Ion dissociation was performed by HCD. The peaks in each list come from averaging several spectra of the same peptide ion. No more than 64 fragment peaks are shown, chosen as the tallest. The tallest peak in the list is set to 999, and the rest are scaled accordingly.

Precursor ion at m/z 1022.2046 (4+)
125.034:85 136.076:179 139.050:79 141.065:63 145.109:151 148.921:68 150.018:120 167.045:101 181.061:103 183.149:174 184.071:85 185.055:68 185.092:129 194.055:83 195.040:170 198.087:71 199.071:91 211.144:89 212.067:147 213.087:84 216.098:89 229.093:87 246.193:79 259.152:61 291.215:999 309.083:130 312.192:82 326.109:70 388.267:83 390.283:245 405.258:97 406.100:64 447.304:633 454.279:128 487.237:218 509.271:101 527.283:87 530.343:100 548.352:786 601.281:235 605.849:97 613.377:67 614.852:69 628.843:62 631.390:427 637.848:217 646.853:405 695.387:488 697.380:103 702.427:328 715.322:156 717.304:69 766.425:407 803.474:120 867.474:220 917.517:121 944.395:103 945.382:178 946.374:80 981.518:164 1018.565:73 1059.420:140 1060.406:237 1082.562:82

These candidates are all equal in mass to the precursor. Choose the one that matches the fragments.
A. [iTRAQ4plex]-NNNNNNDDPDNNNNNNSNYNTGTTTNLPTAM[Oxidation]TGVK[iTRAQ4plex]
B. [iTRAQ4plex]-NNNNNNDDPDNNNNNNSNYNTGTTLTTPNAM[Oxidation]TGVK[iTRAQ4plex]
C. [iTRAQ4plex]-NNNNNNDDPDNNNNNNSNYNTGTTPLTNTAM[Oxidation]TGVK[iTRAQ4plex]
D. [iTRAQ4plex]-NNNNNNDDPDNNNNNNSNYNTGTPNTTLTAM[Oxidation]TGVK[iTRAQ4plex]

[iTRAQ4plex]-NNNNNNDDPDNNNNNNSNYNTGTTPLTNTAM[Oxidation]TGVK[iTRAQ4plex], choice C.

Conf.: 99%
Peak annotations:
291.215,y1
548.352,y4
447.304,y3
695.387,y5
631.390,y5-CH4SO
766.425,y6
646.853,y11++
702.427,y6-CH4SO
390.283,y2
601.281,b4
867.474,y7
487.237,b3
637.848,y11-H2O++
136.076,imm. Y
183.149,internal PL-CO
981.518,y8
715.322,b5
145.109,tag ion
1059.420,b8
185.092,internal DP-CO
917.517,y8-CH4SO
803.474,y7-CH4SO
697.380,y12++
944.395,b7
530.343,y4-H2O
216.098,internal NT
211.144,internal PL
527.283,internal PLTNT
229.093,internal NN
213.087,internal DP
312.192,internal TPL
1082.562,y9
1018.565,y9-CH4SO
198.087,internal NT-H2O
614.852,y11-CH4SO++
259.152,b1